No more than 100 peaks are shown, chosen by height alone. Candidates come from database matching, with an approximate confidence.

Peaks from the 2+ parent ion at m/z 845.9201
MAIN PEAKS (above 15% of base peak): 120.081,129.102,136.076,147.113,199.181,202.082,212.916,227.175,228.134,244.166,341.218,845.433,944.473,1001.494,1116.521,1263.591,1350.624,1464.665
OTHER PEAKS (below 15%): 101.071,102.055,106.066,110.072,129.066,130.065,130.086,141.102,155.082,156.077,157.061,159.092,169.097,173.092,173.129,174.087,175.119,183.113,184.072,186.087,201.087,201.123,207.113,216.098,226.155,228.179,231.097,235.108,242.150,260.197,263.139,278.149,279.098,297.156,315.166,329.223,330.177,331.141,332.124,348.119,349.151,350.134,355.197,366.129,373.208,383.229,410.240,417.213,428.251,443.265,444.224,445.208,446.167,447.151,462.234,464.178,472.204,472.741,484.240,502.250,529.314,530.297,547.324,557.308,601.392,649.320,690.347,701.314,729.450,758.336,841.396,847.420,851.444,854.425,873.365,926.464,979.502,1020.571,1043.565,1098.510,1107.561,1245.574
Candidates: {"LLNSFDGPPTFEQ(deam)PK": 0.99}
Elemental formula: C78H115N17O25
Calculated mass: 1689.8250 Da
Explained intensity: 72%
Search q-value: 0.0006
Stretches of unproven order: P8-T10
Annotation: [(147.113, "y1+"), (244.166, "y2+"), (373.208, "y3+"), (502.250, "y4+"), (649.320, "y5+"), (944.473, "y8+"), (472.741, "y8++"), (1001.494, "y9+"), (1116.521, "y10+"), (1263.591, "y11+"), (1350.624, "y12+"), (1464.665, "y13+"), (227.175, "b2+"), (341.218, "b3+"), (428.251, "b4+"), (690.347, "b6+"), (129.102, "y1-H2O+"), (130.086, "y1-NH3+"), (226.155, "y2-H2O+"), (355.197, "y3-H2O+"), (484.240, "y4-H2O+"), (926.464, "y8-H2O+"), (1098.510, "y10-H2O+"), (1245.574, "y11-H2O+"), (410.240, "b4-H2O+"), (557.308, "b5-H2O+"), (199.181, "a2+"), (155.082, "int GP"), (174.087, "int NS-CO"), (184.072, "int NS-H2O"), (202.082, "int NS"), (207.113, "int SF-CO"), (228.134, "int LN"), (235.108, "int SF"), (297.156, "int LNS-H2O"), (315.166, "int LNS"), (331.141, "int NSF-H2O"), (332.124, "int SFD-H2O"), (349.151, "int NSF"), (350.134, "int SFD"), (462.234, "int LNSF"), (464.178, "int NSFD"), (701.314, "int PPTFEQ(deam)"), (102.055, "E immonium"), (120.081, "F immonium"), (228.179, "b2+ 13C")]

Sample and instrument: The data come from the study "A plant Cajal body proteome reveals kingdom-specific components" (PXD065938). The sample derives from Nicotiana benthamiana. The sample: material: leaf; extract: streptavidin-enriched biotinylated proteins; treatment: biotin labelling; method: Q Exactive HF, top7; pooled peak list. The sample was digested using trypsin. Fragment peaks have been charge-reduced to 1+ wherever their charge could be determined.